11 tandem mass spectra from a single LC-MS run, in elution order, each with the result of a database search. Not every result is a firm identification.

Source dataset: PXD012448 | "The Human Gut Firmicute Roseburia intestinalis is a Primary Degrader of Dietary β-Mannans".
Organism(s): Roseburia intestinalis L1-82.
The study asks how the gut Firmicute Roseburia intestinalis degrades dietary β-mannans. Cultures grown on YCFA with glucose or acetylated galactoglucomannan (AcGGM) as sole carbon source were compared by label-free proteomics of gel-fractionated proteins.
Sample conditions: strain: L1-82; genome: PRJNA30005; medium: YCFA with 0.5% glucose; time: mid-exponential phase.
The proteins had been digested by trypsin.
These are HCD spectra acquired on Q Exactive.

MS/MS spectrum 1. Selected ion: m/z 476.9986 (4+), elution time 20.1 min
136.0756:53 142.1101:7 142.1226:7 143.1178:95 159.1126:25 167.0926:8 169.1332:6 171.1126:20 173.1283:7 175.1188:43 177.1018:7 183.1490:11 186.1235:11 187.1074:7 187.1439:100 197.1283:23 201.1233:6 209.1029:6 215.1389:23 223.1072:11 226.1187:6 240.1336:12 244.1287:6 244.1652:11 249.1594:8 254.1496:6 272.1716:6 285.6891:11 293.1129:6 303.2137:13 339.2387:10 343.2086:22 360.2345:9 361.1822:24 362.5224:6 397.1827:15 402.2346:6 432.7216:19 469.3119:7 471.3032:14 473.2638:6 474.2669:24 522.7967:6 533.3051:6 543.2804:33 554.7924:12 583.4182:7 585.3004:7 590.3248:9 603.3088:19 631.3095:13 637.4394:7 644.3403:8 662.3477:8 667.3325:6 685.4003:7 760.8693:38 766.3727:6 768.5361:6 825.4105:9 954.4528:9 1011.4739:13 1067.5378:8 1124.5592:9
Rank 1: GITISTAH[Carbamidomethyl]IEYETEKR, tentative, 45%; alternatively GITISTAHIE[Carbamidomethyl]YETEKR, speculative, 30%
Labelled peaks, taking the likeliest candidate: Y immonium (136.0756), a2 (143.1178), b2 (171.1126), y1 (175.1188), a3 (244.1652), b3-H2O (254.1496), y2 (303.2137), y4 (533.3051), y9++ (631.3095), y5-H2O (644.3403), y5 (662.3477), y12++ (760.8693), y6 (825.4105), y7 (954.4528), y8 (1067.5378)

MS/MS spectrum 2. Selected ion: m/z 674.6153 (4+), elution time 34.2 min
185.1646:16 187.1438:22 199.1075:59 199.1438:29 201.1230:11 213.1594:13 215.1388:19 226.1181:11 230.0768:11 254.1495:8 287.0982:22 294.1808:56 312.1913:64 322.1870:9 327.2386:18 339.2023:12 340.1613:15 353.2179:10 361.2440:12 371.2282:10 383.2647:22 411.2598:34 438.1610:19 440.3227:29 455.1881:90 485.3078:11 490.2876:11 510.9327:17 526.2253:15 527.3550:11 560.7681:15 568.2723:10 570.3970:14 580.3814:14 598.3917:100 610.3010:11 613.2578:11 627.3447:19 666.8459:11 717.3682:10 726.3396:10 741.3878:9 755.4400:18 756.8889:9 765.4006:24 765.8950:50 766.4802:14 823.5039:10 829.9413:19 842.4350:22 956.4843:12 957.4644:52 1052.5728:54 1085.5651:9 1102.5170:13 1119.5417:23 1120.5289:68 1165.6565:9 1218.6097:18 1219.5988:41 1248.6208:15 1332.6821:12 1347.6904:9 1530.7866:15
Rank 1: KVVISAPAGNDLPTIVYN[Deamidated]TNHETLK, firm, 99%
Labelled peaks: internal VI-CO (185.1646), internal TI-CO (187.1438), internal PT (199.1075), internal VV (199.1438), internal IS (201.1230), internal VI (213.1594), internal TI (215.1388), internal PAG (226.1181), internal ND (230.0768), internal GND (287.0982), internal LPT-H2O (294.1808), internal LPT (312.1913), b3 (327.2386), internal PAGN (340.1613), y3 (361.2440), internal VISA (371.2282), internal PTIV (411.2598), b4 (440.3227), internal PAGND (455.1881), y4 (490.2876), y13+++ (510.9327), b5 (527.3550), y9++ (560.7681), internal PAGNDL (568.2723), a6 (570.3970), b6-H2O (580.3814), b6 (598.3917), y10++ (610.3010), y5 (627.3447), y11++ (666.8459), y12++ (717.3682), y6 (741.3878), y13-H2O++ (756.8889), y13++ (765.8950), b8 (766.4802), b9 (823.5039), y7 (842.4350), y17-H2O++ (956.4843), y8 (957.4644), b11 (1052.5728), y9-H2O (1102.5170), y9 (1120.5289), b12 (1165.6565), y10 (1219.5988), y11 (1332.6821), y13 (1530.7866)

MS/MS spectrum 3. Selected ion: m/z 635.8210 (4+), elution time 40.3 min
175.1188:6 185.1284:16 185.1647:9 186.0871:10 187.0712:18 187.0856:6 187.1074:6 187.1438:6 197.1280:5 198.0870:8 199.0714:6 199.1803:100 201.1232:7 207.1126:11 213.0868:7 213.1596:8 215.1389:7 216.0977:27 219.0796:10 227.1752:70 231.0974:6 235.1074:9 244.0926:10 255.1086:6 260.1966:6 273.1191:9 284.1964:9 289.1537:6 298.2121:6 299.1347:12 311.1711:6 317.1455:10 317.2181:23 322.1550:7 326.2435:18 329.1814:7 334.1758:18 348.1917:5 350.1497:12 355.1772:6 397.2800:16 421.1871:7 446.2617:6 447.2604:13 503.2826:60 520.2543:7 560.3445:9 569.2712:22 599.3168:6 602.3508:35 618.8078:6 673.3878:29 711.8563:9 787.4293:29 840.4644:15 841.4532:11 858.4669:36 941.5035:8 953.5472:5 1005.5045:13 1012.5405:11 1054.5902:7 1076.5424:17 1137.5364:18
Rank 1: IIVAYWSQTGNTEAM[Oxidation]ANAVGEGIK picked at isotope +1, good, 95%
Labelled peaks: internal IV-CO (185.1647), internal AN (186.0871), internal GE (187.0712), internal SQ-H2O (198.0870), a2 (199.1803), internal AY-CO (207.1126), internal TE-H2O (213.0868), internal IV (213.1596), internal SQ (216.0977), internal AM[Oxidation] (219.0796), b2 (227.1752), internal TE (231.0974), internal AY (235.1074), internal GEG (244.0926), internal TGN-H2O (255.1086), y2 (260.1966), internal TGN (273.1191), internal IVA (284.1964), internal SQT-H2O (299.1347), internal SQT (317.1455), y3 (317.2181), internal YW-CO (322.1550), b3 (326.2435), internal VAY (334.1758), internal YW (350.1497), b4 (397.2800), internal AYW (421.1871), y4 (446.2617), internal IVAY (447.2604), y5 (503.2826), internal VAYW (520.2543), b5 (560.3445), y6 (602.3508), y7 (673.3878), y8 (787.4293), y9-H2O (840.4644), y9 (858.4669), y10-CH4SO (941.5035), y10 (1005.5045), y11-CH4SO (1012.5405), y11 (1076.5424)

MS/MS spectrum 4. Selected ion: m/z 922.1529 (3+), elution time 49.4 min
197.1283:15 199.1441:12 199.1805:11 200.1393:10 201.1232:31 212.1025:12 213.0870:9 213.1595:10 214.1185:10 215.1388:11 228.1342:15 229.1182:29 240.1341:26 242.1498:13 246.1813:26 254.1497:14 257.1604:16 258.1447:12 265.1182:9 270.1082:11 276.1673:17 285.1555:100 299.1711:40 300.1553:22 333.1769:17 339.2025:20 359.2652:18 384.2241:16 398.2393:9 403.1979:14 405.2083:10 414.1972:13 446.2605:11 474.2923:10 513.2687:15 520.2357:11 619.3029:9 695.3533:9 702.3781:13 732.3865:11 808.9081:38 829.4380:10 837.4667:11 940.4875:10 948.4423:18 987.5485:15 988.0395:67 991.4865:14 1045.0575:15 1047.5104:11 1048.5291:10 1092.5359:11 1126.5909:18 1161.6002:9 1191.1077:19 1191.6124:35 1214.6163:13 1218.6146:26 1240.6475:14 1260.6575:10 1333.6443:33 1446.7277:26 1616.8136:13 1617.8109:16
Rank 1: ANVVEYNPGFTPNNRYVEILN[Deamidated]IVK, good, 85%
Labelled peaks: y2 (246.1813), a3 (257.1604), b3 (285.1555), y3 (359.2652), b4 (384.2241), internal PGFT (403.1979), y4 (474.2923), b5 (513.2687), y14++ (837.4667), y17++ (988.0395), y18++ (1045.0575), y19++ (1126.5909), y20++ (1191.1077), y20++ iso1 (1191.6124), y21++ (1240.6475)

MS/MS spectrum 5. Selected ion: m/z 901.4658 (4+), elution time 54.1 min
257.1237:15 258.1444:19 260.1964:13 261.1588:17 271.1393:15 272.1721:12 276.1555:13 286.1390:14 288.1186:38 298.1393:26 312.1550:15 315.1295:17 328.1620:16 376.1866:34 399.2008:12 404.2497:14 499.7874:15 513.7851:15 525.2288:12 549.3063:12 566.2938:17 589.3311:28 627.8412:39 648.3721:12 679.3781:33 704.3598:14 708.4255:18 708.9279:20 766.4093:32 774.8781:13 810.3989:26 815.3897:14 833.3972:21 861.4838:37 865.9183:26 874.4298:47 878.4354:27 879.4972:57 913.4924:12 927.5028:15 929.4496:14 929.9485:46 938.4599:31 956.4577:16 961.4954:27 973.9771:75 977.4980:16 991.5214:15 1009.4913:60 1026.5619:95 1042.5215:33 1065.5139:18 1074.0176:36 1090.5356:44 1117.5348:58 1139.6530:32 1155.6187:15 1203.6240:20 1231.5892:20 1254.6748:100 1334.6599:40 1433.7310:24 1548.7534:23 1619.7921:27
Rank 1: VLSEHLSLFIDLSEAAQQADVMIEKEDNAKEK picked at isotope +2, firm, 99%
Labelled peaks: internal QQ (257.1237), y2-H2O (258.1444), internal LF (261.1588), internal AAQ (271.1393), y2 (276.1555), internal ADV (286.1390), internal SEA (288.1186), internal QAD (315.1295), internal AQQ (328.1620), internal FID (376.1866), internal AAQQ (399.2008), y3 (404.2497), b9++ (513.7851), b5 (566.2938), y5 (589.3311), b11++ (627.8412), b6 (679.3781), y6 (704.3598), b7 (766.4093), y13++ (774.8781), y14++ (810.3989), y7-H2O (815.3897), y7 (833.3972), b8-H2O (861.4838), y15-NH3++ (865.9183), y15++ (874.4298), b8 (879.4972), y16-H2O++ (929.4496), y16-NH3++ (929.9485), y16++ (938.4599), y8 (961.4954), y17++ (973.9771), b18++ (991.5214), y18++ (1009.4913), b9 (1026.5619), y19-NH3++ (1065.5139), y19++ (1074.0176), y9 (1090.5356), y20++ (1117.5348), b10 (1139.6530), y10 (1203.6240), y22++ (1231.5892), b11 (1254.6748), y11 (1334.6599), y12 (1433.7310), y13 (1548.7534), y14 (1619.7921)

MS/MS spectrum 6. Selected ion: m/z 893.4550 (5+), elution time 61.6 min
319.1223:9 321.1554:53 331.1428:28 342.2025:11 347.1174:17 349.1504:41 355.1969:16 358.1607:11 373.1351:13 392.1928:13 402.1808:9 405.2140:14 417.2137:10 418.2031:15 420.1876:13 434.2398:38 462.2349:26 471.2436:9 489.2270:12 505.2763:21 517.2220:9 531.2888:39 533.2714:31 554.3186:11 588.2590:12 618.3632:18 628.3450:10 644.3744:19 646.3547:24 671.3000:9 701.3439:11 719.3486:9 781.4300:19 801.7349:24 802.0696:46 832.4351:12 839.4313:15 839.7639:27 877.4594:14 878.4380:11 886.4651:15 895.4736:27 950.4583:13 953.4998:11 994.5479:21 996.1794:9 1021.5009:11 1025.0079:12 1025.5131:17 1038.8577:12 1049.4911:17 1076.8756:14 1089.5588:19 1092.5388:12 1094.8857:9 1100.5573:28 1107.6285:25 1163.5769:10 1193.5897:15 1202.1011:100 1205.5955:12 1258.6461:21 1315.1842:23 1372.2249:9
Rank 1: GAGYIALWC[Carbamidomethyl]GIANGAEDILLPEKYDYDEQKLVNHIIENR picked at isotope +2, fair, 70%; alternatively GAGYIALWC[Carbamidomethyl]GIAN[Deamidated]GAEDILLPEKYDYDEQKLVNHIIENR picked at isotope +1, speculative, 25%
Labelled peaks, taking the likeliest candidate: internal WC[Carbamidomethyl]-CO (319.1223), a4 (321.1554), b4-H2O (331.1428), internal DIL (342.2025), internal WC[Carbamidomethyl] (347.1174), b4 (349.1504), internal PEK (355.1969), internal EDI (358.1607), internal DEQ (373.1351), internal C[Carbamidomethyl]GIA (402.1808), internal AGYI (405.2140), y3 (418.2031), a5 (434.2398), b5 (462.2349), internal EDIL (471.2436), a6 (505.2763), internal LWC[Carbamidomethyl]G (517.2220), y4 (531.2888), b6 (533.2714), y9++ (554.3186), y10++ (618.3632), b7-H2O (628.3450), y5 (644.3744), b7 (646.3547), y6 (781.4300), y19+++ (801.7349), y19+++ iso1 (802.0696), b8 (832.4351), y20+++ (839.4313), y20+++ iso1 (839.7639), y7-H2O (877.4594), y7-NH3 (878.4380), y7 (895.4736), y8 (994.5479), y24+++ (996.1794), y16++ (1025.0079), y16++ iso1 (1025.5131), y26+++ (1038.8577), b10 (1049.4911), y27+++ (1076.8756), y28+++ (1100.5573), y9 (1107.6285), y19-NH3++ (1193.5897), y19++ (1202.1011), y20++ (1258.6461), y21++ (1315.1842)

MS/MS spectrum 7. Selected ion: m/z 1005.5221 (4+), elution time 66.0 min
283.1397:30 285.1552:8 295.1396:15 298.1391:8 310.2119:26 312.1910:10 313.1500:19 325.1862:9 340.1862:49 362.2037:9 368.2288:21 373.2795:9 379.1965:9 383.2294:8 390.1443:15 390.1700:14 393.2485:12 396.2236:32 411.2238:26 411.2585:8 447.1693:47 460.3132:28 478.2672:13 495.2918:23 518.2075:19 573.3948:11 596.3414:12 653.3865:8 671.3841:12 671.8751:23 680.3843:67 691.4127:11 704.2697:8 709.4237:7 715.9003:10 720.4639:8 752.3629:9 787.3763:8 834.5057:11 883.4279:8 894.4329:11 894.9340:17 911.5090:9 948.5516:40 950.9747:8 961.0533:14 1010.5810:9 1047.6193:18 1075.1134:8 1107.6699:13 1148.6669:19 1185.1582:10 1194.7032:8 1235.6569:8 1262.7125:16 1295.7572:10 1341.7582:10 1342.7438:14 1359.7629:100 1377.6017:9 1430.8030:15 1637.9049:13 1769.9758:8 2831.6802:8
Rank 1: ANPIVTIEM[Oxidation]ENGDIMKAELYPEIAPNTVNNFISLIK picked at isotope +1, speculative, 35%; alternatively ANPIVTIEMENGDIM[Oxidation]KAELYPEIAPNTVNNFISLIK picked at isotope +1, speculative, 25%; alternatively ANPIVTIEM[Oxidation]EN[Deamidated]GDIMKAELYPEIAPNTVNNFISLIK, speculative, 25%
Labelled peaks, taking the likeliest candidate: b3 (283.1397), internal PNT-H2O (295.1396), internal PIV (310.2119), internal PNT (313.1500), internal NPI (325.1862), internal PEI (340.1862), a4 (368.2288), y3 (373.2795), b4-NH3 (379.1965), internal IEM[Oxidation] (390.1700), b4 (396.2236), internal PEIA (411.2238), internal PIVT (411.2585), y4 (460.3132), b5-NH3 (478.2672), b5 (495.2918), y5 (573.3948), b6 (596.3414), internal PIVTIE (653.3865), y12-H2O++ (671.3841), y12-NH3++ (671.8751), y12++ (680.3843), b7-H2O (691.4127), b7 (709.4237), y13++ (715.9003), y6 (720.4639), y7 (834.5057), y8 (948.5516), y9 (1047.6193), y10 (1148.6669), y11 (1262.7125), y12-H2O (1341.7582), y12-NH3 (1342.7438), y12 (1359.7629), y13 (1430.8030), y16 (1769.9758)

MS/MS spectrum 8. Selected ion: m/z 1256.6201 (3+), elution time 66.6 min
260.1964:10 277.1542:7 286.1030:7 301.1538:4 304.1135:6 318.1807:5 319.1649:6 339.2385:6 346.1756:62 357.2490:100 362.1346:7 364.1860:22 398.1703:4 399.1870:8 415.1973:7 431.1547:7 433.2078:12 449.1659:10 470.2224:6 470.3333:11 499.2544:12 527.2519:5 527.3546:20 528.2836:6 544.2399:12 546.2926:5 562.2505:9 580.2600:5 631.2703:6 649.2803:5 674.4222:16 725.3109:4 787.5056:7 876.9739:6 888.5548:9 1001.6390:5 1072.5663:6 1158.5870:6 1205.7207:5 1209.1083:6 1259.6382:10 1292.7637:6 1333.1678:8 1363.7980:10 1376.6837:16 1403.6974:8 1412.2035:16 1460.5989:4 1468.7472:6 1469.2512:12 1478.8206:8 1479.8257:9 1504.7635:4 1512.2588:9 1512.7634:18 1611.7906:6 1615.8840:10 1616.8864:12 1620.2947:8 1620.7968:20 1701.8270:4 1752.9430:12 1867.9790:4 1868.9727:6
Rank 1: YSLYSESLASFTTGDLYDHHDASGFITLFGLPLK picked at isotope +2, firm, 99%
Labelled peaks: y2 (260.1964), internal LY (277.1542), internal SES-H2O (286.1030), internal SES (304.1135), internal GFI (318.1807), y3-H2O (339.2385), b3-H2O (346.1756), y3 (357.2490), b3 (364.1860), y4 (470.3333), a4 (499.2544), b4 (527.2519), y5 (527.3546), y6 (674.4222), b6-H2O (725.3109), y7 (787.5056), y16++ (876.9739), y8 (888.5548), y9 (1001.6390), y19++ (1072.5663), y21++ (1158.5870), y11 (1205.7207), y22++ (1209.1083), y23++ (1259.6382), y12 (1292.7637), y24++ (1333.1678), y13 (1363.7980), y25++ (1376.6837), y26-NH3++ (1403.6974), y26++ (1412.2035), y27++ (1468.7472), y27++ iso1 (1469.2512), y14 (1478.8206), y14 iso1 (1479.8257), y28++ (1512.2588), y28++ iso1 (1512.7634), y30-NH3++ (1611.7906), y15 (1615.8840), y15 iso1 (1616.8864), y30++ (1620.2947), y30++ iso1 (1620.7968), y31++ (1701.8270), y16 (1752.9430), y17 (1867.9790), y17 iso1 (1868.9727)

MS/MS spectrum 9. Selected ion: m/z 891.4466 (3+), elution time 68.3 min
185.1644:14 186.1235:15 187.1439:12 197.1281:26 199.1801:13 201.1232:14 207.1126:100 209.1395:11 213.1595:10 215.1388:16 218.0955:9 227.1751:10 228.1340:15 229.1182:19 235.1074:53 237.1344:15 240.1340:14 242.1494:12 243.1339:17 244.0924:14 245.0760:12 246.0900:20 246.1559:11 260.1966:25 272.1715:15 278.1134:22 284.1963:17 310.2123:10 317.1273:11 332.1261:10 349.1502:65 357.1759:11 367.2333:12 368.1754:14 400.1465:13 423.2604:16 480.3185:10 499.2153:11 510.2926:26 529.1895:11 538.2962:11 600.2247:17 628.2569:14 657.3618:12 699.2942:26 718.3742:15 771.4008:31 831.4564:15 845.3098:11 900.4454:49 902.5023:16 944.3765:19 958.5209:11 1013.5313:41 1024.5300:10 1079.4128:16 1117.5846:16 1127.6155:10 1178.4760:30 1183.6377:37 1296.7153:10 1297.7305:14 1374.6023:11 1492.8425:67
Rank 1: AYNMAEMMHVPVLGLIENFSYLK picked at isotope +2, firm, 99%
Labelled peaks: internal VL-CO (185.1644), internal VP (197.1281), internal LI-CO (199.1801), a2 (207.1126), internal HV-CO (209.1395), internal VL (213.1595), internal IE-CO (215.1388), internal NM-CO (218.0955), internal LI (227.1751), b2 (235.1074), internal HV (237.1344), internal IE (243.1339), internal EN (244.0924), internal NM (246.0900), y2 (260.1966), internal YN (278.1134), internal LGL (284.1963), internal PVL (310.2123), internal NMA (317.1273), b3-NH3 (332.1261), b3 (349.1502), internal IEN (357.1759), internal PVLG (367.2333), internal MHV (368.1754), internal MMH (400.1465), y3 (423.2604), internal PVLGL (480.3185), internal MMHV (499.2153), y4 (510.2926), internal EMMH (529.1895), y5 (657.3618), y6 (771.4008), y7 (900.4454), y8 (1013.5313), b9 (1079.4128), b10 (1178.4760), y10 (1183.6377), y11 (1296.7153), b12 (1374.6023), y13 (1492.8425)

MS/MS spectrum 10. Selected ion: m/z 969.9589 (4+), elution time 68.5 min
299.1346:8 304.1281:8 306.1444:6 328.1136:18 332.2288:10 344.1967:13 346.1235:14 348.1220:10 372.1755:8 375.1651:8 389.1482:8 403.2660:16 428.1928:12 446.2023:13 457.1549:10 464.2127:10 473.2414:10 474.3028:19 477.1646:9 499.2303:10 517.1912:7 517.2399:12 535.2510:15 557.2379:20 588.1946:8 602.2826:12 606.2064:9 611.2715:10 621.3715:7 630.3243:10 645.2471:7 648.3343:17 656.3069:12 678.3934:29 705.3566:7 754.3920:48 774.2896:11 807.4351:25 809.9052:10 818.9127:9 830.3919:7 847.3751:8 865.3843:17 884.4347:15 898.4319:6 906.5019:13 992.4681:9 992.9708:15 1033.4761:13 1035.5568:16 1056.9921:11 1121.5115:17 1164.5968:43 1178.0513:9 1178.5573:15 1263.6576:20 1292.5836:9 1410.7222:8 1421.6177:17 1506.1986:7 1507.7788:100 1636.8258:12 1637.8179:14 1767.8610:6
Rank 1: AASSFALGC[Carbamidomethyl]PAMGAEVLEESEMEPFVEEVEGFAAGKK picked at isotope +2, firm, 99%
Labelled peaks: b4-H2O (299.1346), internal SFA (306.1444), internal EES-H2O (328.1136), y3 (332.2288), internal PFV (344.1967), internal EES (346.1235), internal SEM (348.1220), internal LEE (372.1755), internal MGAE (389.1482), y4 (403.2660), internal LGC[Carbamidomethyl]P (428.1928), b5-H2O (446.2023), b5 (464.2127), internal EPFV (473.2414), y5 (474.3028), internal ESEM (477.1646), b6-H2O (517.2399), b6 (535.2510), internal PAMGAE (557.2379), internal PFVEE (602.2826), y6 (621.3715), b7-H2O (630.3243), b7 (648.3343), y7 (678.3934), b8 (705.3566), y14++ (754.3920), y8 (807.4351), y15-H2O++ (809.9052), y15++ (818.9127), b9-H2O (847.3751), b9 (865.3843), y16++ (884.4347), y9 (906.5019), y18++ (992.4681), y18++ iso1 (992.9708), b11 (1033.4761), y19++ (1056.9921), y20++ (1121.5115), y11 (1164.5968), y21++ (1178.0513), y21++ iso1 (1178.5573), y12 (1263.6576), b14 (1292.5836), y13 (1410.7222), b15 (1421.6177), y14 (1507.7788), y15 (1636.8258), y15 iso1 (1637.8179), y16 (1767.8610)

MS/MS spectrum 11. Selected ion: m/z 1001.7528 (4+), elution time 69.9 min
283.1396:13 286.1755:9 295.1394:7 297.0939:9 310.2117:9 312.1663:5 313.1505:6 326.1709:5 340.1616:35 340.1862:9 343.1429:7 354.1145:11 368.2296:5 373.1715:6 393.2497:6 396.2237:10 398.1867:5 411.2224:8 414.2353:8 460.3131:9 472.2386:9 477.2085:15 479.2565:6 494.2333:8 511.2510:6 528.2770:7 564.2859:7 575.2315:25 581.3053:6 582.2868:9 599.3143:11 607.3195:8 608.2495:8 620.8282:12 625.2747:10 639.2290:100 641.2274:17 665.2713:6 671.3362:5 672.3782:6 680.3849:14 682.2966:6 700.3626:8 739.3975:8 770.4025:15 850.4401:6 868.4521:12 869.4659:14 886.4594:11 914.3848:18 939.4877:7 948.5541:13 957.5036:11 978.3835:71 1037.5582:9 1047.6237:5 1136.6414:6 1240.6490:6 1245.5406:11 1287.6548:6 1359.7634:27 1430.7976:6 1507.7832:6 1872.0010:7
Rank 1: TALQNATSVASTLLTTESVVANIKEDVPAVPAGNPGMGM[Oxidation]M picked at isotope +2, speculative, 30%; alternatively TALQNATSVASTLLTTESVVANIKEDVPAVPAGNPGMGMM[Oxidation] picked at isotope +2, speculative, 30%; alternatively TALQNATSVASTLLTTESVVAN[Deamidated]IKEDVPAVPAGNPGMGM[Oxidation]M picked at isotope +1, speculative, 30%
Labelled peaks, taking the likeliest candidate: b3 (286.1755), y2 (297.0939), internal PAGN (340.1616), internal PGMG (343.1429), y3 (354.1145), internal KED (373.1715), b4-H2O (396.2237), b4 (414.2353), internal KEDV (472.2386), internal PAGNPG (494.2333), b5-NH3 (511.2510), b5 (528.2770), y6-CH4SO (575.2315), b6-H2O (581.3053), b6-NH3 (582.2868), b6 (599.3143), y6 (639.2290), b7 (700.3626), b9-H2O (868.4521), b9 (886.4594), y10-CH4SO (914.3848), b10-H2O (939.4877), b10 (957.5036), y10 (978.3835), b13-H2O (1240.6490), y13 (1245.5406)